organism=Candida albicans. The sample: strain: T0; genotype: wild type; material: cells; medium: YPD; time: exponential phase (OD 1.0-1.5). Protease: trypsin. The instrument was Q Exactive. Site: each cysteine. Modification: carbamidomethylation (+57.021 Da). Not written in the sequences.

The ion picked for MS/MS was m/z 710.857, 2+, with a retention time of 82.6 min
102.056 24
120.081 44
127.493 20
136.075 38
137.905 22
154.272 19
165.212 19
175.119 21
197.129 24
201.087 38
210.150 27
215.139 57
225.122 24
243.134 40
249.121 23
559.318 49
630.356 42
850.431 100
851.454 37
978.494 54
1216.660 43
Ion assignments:
* 102.06 = a1+
* 136.08 = Imm-Y
* 175.12 = y1+
* 201.09 = AE internal
* 215.14 = a2+
* 225.12 = b2-H2O+
* 243.13 = b2+
* 559.32 = y5+
* 630.36 = y6+
* 850.43 = y8+
* 978.49 = y9+
Proposed sequence: ELAEQGYAGVEVR (very high)
Chemical formula: C61H97N17O22
Calculated mass: 1419.6994 Da
Intensity explained: 64%
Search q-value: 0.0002
Protein match: Small ribosomal subunit protein uS3 (RPS3, A0A1D8PSV5)
Location: 29-41
Organism: Candida albicans
Precursor neutral mass: 1419.699 Da
Order not shown by the fragments: E1-L2, A3-E4, G6-Y7, G9-V12